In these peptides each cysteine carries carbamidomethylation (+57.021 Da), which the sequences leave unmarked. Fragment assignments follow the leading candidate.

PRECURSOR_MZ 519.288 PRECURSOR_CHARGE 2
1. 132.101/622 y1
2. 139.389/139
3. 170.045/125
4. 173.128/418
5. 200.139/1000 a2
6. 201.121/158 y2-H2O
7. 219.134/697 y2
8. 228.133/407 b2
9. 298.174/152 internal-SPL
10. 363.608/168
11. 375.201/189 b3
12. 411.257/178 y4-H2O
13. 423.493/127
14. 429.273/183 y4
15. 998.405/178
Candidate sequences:
  NIFFSPLSI - firm
Share of listed intensity explained: 76%
Cleavages seen: 5 of 8
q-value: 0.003
Measured neutral mass: 1036.561 Da
Peptide ends: one end was not made by the enzyme

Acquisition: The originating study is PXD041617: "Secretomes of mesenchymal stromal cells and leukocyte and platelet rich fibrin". Sample origin: Homo sapiens. Cleaved with trypsin. Peptides were fragmented with HCD and the spectra were recorded on LTQ Orbitrap Elite.